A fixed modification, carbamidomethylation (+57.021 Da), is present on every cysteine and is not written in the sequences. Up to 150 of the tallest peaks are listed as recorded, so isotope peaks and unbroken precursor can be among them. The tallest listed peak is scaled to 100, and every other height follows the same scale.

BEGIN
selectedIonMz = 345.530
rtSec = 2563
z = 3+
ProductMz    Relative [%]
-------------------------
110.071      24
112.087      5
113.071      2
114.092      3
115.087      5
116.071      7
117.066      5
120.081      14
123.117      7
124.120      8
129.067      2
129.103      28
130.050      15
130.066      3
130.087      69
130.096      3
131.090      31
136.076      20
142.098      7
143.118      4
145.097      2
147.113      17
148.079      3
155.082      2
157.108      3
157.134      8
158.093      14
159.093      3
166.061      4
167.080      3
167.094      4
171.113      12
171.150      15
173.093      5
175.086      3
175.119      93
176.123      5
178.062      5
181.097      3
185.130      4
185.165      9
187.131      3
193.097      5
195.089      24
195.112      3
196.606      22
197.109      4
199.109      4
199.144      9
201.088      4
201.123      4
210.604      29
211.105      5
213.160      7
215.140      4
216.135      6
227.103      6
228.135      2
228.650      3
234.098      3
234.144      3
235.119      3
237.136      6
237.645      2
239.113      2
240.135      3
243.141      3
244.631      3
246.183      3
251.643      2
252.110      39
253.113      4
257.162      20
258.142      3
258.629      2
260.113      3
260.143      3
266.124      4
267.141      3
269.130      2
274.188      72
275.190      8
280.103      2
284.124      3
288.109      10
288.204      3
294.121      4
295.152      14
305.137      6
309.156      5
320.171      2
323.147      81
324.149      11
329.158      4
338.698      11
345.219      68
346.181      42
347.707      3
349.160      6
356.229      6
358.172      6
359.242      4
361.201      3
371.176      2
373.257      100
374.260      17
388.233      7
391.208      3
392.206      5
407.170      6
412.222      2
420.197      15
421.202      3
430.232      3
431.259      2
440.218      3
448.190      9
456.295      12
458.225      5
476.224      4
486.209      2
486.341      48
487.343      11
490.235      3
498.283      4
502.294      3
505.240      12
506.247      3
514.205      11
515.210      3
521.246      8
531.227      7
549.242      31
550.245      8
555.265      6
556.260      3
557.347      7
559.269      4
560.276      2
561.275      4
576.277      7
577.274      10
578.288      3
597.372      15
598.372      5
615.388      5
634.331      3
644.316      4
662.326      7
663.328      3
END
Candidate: GHGAPELVVR (confidence 0.99)
Chemical formula: C45H75N15O13
Calculated monoisotopic mass: 1033.5669 Da
Matched intensity: 53%
Bonds covered: 8 of 9
Source protein: Transferrin (692564, O97158)
Species: Bombyx mori
Measured neutral mass: 1033.568 Da
Stretches of unproven order: G1-H2
Assigned peaks:
110.071: imm H
112.087: imm R-NH3
129.067: int(GA)
157.108: y1-H2O
158.093: y1-NH3
167.094: a2
171.150: int(VV-CO)
175.119: y1
176.123: y1 isotope
185.165: int(LV-CO)
187.131: y3++
195.089: b2
199.109: int(PE-CO)
199.144: int(VV)
210.604: b5++
211.105: b5++ isotope
213.160: int(LV)
227.103: int(PE)
234.098: b3-H2O
252.110: b3
253.113: b3 isotope
257.162: y2-NH3
266.124: int(HGA)
274.188: y2
275.190: y2 isotope
295.152: a4
305.137: b4-H2O
323.147: b4
324.149: b4 isotope
356.229: y3-NH3
373.257: y3
374.260: y3 isotope
392.206: a5
420.197: b5
421.202: b5 isotope
486.341: y4
487.343: y4 isotope
521.246: a6
531.227: b6-H2O
549.242: b6
550.245: b6 isotope
597.372: y5-H2O
598.372: y5-H2O isotope
615.388: y5
634.331: a7
644.316: b7-H2O
662.326: b7
663.328: b7 isotope

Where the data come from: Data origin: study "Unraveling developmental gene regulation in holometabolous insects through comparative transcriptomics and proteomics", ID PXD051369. Origin (species): Bombyx mori. Experimental condition: material: whole animal; time: pupa, day 3 post-pupation; stage: pupa. Protein digestion was performed with trypsin. Which instrument and fragmentation? Orbitrap Exploris 480 and HCD.